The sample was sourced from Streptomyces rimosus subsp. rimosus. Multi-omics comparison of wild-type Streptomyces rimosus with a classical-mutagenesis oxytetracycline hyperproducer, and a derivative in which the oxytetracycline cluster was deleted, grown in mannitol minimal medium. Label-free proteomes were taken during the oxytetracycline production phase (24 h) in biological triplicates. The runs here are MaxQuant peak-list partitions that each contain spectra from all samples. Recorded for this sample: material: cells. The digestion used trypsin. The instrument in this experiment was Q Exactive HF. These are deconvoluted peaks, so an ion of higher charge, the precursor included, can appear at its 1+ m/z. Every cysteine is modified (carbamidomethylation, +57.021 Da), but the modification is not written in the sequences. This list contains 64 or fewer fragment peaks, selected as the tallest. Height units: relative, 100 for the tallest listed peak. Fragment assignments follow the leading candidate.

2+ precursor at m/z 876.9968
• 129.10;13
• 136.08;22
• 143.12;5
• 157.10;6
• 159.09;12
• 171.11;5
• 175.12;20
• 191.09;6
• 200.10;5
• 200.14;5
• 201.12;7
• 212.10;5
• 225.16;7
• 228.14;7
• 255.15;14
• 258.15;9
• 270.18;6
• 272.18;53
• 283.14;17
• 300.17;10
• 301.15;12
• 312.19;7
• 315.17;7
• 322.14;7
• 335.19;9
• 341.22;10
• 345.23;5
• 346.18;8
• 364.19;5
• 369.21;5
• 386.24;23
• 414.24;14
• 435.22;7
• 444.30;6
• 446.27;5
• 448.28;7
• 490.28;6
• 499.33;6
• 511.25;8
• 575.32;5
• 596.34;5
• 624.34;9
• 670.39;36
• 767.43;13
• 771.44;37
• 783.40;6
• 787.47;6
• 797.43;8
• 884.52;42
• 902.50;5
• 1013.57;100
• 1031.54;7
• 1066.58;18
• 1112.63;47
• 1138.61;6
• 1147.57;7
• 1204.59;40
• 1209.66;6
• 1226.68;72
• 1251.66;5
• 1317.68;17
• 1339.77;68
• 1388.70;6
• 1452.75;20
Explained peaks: a2 129.10; int GI-CO 143.12; b2 157.10; int GI 171.11; y1 175.12; int LN 228.14; int SGI 258.15; int VAV 270.18; b4-H2O 283.14; b4 301.15; int ITP 312.19; int ILN 341.22; y3 345.23; a5 386.24; b5 414.24; y4 444.30; b7-NH3 624.34; y6 670.39; y7 771.44; y8 884.52; y9 1013.57; b11-NH3 1066.58; y10 1112.63; y11-NH3 1209.66; y11 1226.68; y12 1339.77
Best candidate: GVSGILNVEITPEVAVR
Probability correct: 0.99
Calculated mass: 1751.9781 Da | Precursor mass error: +0.5 ppm | Intensity explained: 61% | Bond coverage: 12 of 16 | Source protein: D-glycero-alpha-D-manno-heptose 1-phosphate guanylyltransferase (hddC2, A0ABY3ZGF4) | Protein's organism: Streptomyces rimosus